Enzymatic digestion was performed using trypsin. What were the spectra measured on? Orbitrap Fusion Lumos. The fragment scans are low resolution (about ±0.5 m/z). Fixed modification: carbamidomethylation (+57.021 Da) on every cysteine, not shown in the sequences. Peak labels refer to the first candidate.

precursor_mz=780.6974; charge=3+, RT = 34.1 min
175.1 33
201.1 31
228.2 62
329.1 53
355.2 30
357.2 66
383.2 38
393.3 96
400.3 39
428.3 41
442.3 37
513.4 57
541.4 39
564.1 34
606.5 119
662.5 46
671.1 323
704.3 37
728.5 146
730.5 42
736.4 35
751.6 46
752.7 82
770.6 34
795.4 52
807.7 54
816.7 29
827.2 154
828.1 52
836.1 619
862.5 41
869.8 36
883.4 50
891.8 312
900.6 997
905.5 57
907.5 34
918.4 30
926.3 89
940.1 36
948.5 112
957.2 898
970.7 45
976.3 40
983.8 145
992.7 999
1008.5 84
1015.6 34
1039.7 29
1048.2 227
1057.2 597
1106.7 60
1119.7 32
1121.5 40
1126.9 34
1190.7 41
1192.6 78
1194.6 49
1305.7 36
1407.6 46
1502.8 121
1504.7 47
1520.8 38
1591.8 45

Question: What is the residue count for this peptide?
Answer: Its length is 21 residues.

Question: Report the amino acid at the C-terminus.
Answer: Residue: arginine (R).

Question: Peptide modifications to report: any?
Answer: Negative.

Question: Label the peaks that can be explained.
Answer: 992.7 (y17 2+); 900.6 (y15 2+); 957.2 (y16 2+); 836.1 (y14 2+); 1057.2 (y18 2+); 671.1 (y11 2+); 1048.2 (y18-H2O 2+); 827.2 (y14-H2O 2+ or y14-NH3 2+); 728.5 (y12 2+); 983.8 (y17-H2O 2+); 606.5 (y10 2+); 393.3 (y3); 1008.5 (y8-NH3); 357.2 (b4); 228.2 (b3); 795.4 (y6); 1194.6 (y10-NH3); 428.3 (b5); 400.3 (a5); 541.4 (b6); 175.1 (y1)

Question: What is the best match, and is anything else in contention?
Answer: AGVEALENTDESVTEMRDAFR - 99%